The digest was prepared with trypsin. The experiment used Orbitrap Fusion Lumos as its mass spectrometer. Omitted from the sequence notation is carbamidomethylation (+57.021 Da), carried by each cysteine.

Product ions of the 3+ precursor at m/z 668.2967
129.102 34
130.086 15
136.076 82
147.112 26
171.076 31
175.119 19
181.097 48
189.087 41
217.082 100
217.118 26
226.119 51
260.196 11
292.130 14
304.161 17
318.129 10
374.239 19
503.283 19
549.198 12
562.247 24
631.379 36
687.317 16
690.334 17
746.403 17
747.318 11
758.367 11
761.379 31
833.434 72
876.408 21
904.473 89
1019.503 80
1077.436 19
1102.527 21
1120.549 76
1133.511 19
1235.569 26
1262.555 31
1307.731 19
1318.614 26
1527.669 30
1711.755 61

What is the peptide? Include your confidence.
YQPSHQEEQDAKEEER
Confidence in the match: 0.99

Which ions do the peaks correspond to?
175.119: y1
304.161: y2
562.247: y4
761.379: y6
876.408: y7
1133.511: y9
1262.555: y10
1527.669: y12
1711.755: y14
292.130: b2
136.076: imm(Y)
Probably mixed in: TDTDASDKENLK (2+, m/z 668.81): y1 147.112, b2 217.082, y2 260.196, b3 318.129, y3 374.239, y4 503.283, y5 631.379, y6 746.403, y7 833.434, y8 904.473, y9 1019.503, b10 1077.436, y10 1120.549, y11 1235.569